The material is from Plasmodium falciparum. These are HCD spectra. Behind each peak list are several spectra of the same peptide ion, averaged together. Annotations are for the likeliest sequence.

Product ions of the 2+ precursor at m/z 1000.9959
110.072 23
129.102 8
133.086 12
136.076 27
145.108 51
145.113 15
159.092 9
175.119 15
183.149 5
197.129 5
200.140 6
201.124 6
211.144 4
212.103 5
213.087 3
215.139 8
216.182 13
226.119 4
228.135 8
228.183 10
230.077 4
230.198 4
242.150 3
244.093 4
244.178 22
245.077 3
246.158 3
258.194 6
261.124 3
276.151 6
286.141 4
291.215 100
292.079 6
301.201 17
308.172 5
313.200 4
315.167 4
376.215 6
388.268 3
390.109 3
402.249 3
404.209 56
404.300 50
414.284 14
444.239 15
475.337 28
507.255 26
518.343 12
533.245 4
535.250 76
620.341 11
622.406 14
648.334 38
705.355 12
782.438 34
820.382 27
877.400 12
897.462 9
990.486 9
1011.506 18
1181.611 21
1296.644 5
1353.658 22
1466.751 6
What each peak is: 291.215: y1+, 404.300: y2+, 475.337: y3+, 622.406: y4+, 782.438: y5+, 897.462: y6+, 1011.506: y7+, 1181.611: y9+, 1296.644: y10+, 1353.658: y11+, 1466.751: y12+, 244.178: b1+, 404.209: b2+, 535.250: b3+, 648.334: b4+, 705.355: b5+, 820.382: b6+, 877.400: b7+, 990.486: b8+, 216.182: a1+, 376.215: a2+, 507.255: a3+, 620.341: a4+, 200.140: int IN-CO, 228.135: int IN, 230.077: int ND, 286.141: int IGD, 292.079: int C[Carbamidomethyl]M, 390.109: int NDC[Carbamidomethyl], 145.108: intact tag
Likeliest peptide: [iTRAQ4plex]-VC[Carbamidomethyl]MIGDGINDC[Carbamidomethyl]FALK[iTRAQ4plex] [99%]
Modifications: an iTRAQ 4-plex tag on the N-terminus, carbamidomethylation on C2, carbamidomethylation on C11 and an iTRAQ 4-plex tag on K15 | Molecular formula: C80[13C]6H141N21[15N]2O25S3 | Bonds covered: 14 of 14 | Residues whose order the peaks leave open: none